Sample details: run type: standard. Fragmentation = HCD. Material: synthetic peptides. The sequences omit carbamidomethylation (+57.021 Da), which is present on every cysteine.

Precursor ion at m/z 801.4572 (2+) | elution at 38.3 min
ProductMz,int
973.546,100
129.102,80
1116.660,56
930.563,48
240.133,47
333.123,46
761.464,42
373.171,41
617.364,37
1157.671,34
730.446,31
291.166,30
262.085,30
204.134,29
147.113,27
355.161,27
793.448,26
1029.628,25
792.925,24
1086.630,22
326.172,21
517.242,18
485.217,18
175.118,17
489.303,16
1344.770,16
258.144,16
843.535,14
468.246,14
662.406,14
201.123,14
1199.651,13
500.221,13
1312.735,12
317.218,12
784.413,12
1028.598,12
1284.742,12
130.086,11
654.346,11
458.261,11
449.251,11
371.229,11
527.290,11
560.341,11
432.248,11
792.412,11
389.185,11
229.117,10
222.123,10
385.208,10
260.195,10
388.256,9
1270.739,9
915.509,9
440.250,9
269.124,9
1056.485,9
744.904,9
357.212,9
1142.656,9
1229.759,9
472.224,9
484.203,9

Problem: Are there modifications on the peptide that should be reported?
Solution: No, there is none to report.

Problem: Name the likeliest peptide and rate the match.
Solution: EKDISVSIIGATQIK
Confidence in the match: 99%
Next best: none in contention

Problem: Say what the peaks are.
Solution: y1-H2O 129.102, y1-NH3 130.086, y1 147.113, b2-H2O 240.133, b2 258.144, y2 260.195, b3-H2O 355.161, y7-NH3²⁺ 357.212, y3-NH3 371.229, b3 373.171, y3 388.256, b4-H2O 468.246, y4 489.303, y5 560.341, y6 617.364, b6-H2O 654.346, y7 730.446, y8 843.535, y9 930.563, y10 1029.628, y11 1116.660, y12 1229.759, y13 1344.770

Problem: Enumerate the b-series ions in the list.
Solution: b2 and b3.

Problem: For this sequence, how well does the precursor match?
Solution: Since the calculated m/z is 801.4591, the error works out to -2.3 ppm.